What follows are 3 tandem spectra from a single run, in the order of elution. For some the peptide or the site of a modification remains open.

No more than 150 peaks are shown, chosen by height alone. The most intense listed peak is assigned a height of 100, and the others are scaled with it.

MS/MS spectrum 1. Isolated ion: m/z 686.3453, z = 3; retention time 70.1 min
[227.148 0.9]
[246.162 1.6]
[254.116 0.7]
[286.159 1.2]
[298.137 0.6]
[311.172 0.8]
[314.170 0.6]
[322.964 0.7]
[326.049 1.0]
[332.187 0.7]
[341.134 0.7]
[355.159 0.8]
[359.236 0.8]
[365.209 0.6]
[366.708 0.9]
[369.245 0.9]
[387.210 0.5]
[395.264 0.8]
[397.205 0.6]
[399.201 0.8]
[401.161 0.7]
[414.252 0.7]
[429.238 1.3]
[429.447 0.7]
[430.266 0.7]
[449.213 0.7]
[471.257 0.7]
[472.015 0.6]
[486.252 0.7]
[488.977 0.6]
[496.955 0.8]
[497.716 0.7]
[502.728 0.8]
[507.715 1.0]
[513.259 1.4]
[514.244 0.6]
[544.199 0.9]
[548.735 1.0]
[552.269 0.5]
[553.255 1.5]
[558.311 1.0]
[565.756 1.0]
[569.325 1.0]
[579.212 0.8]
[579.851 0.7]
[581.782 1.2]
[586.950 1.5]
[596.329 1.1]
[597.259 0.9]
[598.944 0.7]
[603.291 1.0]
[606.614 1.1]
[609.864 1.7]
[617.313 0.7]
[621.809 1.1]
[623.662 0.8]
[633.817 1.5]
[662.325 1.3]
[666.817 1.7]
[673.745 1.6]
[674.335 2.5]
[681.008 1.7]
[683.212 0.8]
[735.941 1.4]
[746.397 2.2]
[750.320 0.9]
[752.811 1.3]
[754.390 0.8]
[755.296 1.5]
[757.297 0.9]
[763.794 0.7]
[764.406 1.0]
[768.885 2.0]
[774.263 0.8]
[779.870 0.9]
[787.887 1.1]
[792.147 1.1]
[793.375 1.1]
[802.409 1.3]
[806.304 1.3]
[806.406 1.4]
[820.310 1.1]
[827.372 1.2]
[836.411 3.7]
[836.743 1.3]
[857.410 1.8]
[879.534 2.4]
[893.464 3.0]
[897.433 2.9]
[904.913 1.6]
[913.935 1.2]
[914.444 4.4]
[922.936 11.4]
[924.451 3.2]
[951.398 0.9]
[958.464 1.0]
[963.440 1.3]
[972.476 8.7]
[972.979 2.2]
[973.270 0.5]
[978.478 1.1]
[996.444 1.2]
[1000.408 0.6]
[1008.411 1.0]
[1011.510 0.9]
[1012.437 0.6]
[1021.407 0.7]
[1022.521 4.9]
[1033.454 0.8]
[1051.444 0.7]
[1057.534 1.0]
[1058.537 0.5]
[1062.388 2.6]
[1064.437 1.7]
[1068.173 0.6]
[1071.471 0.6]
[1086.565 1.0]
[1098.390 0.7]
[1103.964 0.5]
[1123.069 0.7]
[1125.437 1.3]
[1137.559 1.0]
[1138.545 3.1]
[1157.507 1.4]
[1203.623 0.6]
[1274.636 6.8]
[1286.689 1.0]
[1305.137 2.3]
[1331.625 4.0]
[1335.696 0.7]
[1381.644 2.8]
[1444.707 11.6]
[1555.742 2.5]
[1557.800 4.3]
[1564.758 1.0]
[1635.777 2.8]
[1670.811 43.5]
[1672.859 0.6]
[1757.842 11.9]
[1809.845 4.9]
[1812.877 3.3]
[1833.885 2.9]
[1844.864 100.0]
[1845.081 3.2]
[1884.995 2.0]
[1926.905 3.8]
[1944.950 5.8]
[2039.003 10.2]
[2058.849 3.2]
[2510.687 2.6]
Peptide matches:
#1 LVSSPELGHDEFSTQALAR: 0.99
Marked peaks: 1844.864 (y17); 1670.811 (y15); 1757.842 (y16); 1444.707 (y13); 922.936 (y17++); 972.476 (y18++); 1022.521 (y9); 914.444 (y17-NH3++); 1331.625 (y12); 1926.905 (y18-NH3); 893.464 (y8); 897.433 (b17-H2O++); 1555.742 (y14-H2O); 972.979 (y18++ iso1); 913.935 (y17-H2O++); 1137.559 (y10); 359.236 (y3); 397.205 (int PELG)

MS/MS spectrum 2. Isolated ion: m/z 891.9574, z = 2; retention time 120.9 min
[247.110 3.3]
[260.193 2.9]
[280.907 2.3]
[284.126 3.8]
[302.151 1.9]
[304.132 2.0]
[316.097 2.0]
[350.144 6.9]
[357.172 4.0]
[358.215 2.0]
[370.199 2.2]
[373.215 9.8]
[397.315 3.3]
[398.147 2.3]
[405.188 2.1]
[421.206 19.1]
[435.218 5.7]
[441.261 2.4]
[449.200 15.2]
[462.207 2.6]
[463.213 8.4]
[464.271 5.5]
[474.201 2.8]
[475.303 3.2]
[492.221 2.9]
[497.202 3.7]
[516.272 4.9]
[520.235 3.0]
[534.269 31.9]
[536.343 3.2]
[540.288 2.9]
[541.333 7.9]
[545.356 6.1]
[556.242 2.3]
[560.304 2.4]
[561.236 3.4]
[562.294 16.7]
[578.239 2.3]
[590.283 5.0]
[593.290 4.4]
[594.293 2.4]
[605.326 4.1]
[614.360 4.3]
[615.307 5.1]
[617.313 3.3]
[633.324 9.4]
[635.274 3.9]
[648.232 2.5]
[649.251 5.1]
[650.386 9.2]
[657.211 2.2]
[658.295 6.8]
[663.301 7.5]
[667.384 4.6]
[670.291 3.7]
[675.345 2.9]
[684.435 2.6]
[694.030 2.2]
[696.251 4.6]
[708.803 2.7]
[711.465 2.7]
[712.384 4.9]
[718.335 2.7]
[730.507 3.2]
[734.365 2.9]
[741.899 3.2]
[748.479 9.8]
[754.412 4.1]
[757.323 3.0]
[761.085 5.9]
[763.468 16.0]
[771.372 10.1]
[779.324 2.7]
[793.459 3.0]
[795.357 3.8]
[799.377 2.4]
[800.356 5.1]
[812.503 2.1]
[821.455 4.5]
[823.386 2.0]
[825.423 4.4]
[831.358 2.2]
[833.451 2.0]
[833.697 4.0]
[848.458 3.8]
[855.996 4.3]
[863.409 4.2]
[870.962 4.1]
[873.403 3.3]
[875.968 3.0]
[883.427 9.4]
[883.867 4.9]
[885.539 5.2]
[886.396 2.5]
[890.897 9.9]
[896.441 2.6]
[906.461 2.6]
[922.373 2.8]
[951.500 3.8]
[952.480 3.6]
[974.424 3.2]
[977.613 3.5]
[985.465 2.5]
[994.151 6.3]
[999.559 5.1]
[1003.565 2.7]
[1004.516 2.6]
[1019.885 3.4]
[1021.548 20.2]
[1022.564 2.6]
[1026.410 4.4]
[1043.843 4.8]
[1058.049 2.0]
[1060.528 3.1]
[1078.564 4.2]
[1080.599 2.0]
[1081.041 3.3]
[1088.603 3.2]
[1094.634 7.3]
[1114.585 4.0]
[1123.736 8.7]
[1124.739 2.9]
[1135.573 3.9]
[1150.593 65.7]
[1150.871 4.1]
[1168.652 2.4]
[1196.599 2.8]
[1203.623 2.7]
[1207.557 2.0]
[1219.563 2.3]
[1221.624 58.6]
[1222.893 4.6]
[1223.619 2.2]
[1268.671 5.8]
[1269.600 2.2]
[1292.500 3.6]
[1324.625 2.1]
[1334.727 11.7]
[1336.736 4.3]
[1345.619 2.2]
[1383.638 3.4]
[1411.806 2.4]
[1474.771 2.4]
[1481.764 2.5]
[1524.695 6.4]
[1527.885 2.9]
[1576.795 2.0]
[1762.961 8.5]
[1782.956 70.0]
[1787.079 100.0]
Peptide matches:
#1 VSDFLAEEEINYILK: 0.99
Marked peaks: 1150.593 (y9); 1221.624 (y10); 1021.548 (y8); 421.206 (a4); 562.294 (b5); 763.468 (y6); 449.200 (b4); 1334.727 (y11); 633.324 (b6); 883.427 (precursor-NH3++); 650.386 (y5); 463.213 (int SDFL); 615.307 (b6-H2O); 605.326 (a6); 284.126 (b3-H2O); 873.403 (b8-H2O); 536.343 (y4); 520.235 (int EINY); 260.193 (y2); 1203.623 (y10-H2O); 1004.516 (y8-NH3); 1481.764 (y12)

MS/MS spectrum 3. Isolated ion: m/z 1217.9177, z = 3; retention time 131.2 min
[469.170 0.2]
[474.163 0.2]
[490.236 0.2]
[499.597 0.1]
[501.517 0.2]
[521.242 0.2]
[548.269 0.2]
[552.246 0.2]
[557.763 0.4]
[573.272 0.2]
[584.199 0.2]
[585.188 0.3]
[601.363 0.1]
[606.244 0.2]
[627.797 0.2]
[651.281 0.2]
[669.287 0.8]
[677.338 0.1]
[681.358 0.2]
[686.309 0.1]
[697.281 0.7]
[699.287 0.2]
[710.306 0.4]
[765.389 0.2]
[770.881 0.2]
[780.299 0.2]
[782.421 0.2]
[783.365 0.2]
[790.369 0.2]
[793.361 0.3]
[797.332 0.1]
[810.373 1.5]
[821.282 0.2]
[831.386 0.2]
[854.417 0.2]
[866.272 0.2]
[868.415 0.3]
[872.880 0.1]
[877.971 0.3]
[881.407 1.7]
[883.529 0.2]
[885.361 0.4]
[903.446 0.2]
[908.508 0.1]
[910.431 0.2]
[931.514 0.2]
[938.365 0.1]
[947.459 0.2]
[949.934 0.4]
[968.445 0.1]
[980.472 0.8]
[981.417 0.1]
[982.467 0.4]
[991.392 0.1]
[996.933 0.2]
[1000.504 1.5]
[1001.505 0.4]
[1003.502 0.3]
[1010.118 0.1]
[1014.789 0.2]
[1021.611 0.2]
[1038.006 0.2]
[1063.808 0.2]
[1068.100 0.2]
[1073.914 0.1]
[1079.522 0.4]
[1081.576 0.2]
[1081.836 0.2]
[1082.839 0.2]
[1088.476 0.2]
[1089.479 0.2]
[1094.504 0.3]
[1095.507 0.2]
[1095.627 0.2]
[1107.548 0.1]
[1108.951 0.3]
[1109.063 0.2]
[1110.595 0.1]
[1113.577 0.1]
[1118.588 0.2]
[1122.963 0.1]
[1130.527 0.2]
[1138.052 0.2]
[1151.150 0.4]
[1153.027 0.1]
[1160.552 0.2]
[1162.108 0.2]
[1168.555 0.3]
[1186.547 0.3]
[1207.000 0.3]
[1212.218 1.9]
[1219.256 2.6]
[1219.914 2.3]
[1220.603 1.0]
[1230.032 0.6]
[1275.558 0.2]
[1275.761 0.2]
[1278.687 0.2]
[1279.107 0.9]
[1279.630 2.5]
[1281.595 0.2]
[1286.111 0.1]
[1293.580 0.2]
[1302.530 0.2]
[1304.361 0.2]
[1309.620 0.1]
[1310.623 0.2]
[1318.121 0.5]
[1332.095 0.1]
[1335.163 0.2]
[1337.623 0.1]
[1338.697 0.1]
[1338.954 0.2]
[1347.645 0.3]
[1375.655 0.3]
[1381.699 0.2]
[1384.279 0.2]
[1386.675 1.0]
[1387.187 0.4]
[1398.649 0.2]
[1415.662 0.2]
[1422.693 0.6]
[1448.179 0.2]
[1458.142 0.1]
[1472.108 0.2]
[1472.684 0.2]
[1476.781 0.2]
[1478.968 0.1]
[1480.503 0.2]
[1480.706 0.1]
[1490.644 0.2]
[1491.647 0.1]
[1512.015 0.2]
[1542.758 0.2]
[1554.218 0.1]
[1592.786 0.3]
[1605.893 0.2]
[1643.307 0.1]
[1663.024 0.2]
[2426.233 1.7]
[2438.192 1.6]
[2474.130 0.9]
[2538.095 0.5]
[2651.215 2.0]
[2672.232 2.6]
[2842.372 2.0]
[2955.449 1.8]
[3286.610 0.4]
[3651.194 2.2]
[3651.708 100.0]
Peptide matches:
#1 M[+15.9949]GYTDILAVDPDEPVHGAPFYFSLPNTSPEISR: 0.60
Marked peaks: 3651.708 (precursor); 2842.372 (y26); 2955.449 (y27); 881.407 (b8); 810.373 (b7); 1000.504 (y9); 669.287 (a6); 980.472 (b9); 697.281 (b6); 1001.505 (y9 iso1); 469.170 (b4); 584.199 (b5); 903.446 (y8); 1153.027 (b21++)

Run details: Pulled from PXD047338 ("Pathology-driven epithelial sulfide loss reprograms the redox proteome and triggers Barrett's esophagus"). Species of origin: Homo sapiens. The sample: material: esophageal biopsy. For digestion, trypsin was used. MS used: timsTOF Pro 2.